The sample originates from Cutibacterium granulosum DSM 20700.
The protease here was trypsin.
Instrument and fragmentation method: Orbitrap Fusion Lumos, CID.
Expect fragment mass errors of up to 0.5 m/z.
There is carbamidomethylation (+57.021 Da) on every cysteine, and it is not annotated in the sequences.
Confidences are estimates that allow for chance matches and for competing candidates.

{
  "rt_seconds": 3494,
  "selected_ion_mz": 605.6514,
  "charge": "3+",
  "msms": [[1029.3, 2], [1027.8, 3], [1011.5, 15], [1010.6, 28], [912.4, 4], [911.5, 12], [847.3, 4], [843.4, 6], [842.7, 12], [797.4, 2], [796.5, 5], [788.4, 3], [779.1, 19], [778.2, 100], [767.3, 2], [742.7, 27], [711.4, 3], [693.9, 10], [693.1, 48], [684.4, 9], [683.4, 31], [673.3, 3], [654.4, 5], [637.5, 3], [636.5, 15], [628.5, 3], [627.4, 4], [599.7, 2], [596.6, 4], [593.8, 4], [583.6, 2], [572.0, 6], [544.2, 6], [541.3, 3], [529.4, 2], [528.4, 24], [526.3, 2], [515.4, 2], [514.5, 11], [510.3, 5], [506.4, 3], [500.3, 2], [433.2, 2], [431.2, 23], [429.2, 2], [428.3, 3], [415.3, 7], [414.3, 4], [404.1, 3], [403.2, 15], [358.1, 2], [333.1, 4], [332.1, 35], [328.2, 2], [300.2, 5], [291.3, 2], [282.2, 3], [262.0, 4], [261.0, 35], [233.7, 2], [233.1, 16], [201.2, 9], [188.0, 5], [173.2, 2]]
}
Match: MEAVIEDPYILIHSGK 99%
Elemental formula: C82H131N19O25S; Explained intensity: 63%; Bond coverage: 11 of 15; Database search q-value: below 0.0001
Identified fragments: a_2 at 233.1, b_2 at 261.0, b_3 at 332.1, a_4 at 403.2, y_4 at 428.3, b_4 at 431.2, y_9++ at 514.5, y_5 at 541.3, b_5 at 544.2, y_11++ at 636.5, y_6 at 654.4, b_6 at 673.3, y_12++ at 693.1, y_13++ at 742.7, y_7 at 767.3, y_14++ at 778.2, b_7 at 788.4, y_15++ at 842.7, y_9-NH3 at 1010.6, y_9-NH3 isotope at 1011.5